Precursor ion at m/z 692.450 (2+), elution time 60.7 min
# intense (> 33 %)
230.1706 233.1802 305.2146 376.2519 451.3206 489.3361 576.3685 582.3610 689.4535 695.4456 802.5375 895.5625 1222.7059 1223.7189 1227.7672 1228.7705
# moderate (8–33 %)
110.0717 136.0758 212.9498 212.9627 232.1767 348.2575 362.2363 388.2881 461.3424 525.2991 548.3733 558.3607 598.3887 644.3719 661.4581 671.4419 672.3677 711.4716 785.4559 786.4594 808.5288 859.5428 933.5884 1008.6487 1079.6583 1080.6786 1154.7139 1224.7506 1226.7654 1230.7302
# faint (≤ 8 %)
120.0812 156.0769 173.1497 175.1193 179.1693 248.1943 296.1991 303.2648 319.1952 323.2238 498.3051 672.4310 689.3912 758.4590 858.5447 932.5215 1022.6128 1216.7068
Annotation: 120.08 (immonium F), 305.21 (tag ion), 348.26 (a1), 376.25 (b1), 451.32 (y1), 461.34 (a2), 489.34 (b2), 548.37 (y2), 558.36 (b3-H2O), 576.37 (b3), 661.46 (y3), 808.53 (y4), 895.56 (y5), 1008.65 (y6)
First choice: (+304.21)-AISFIPK(+304.21)
Certainty: possible
Other possibilities: (+304.21)-IASFIPK(+304.21) (unlikely)
The peaks leave doubt about the order of one residue pair.
Observed mass: 1382.885 Da

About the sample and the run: The sample under study is from Homo sapiens. Conditions of this sample: material: cells; health: childhood B cell precursor acute lymphoblastic leukemia; extract: soluble protein after heat treatment; fraction: 55. Proteins were proteolysed with trypsin. Acquisition: HCD on Q Exactive HF.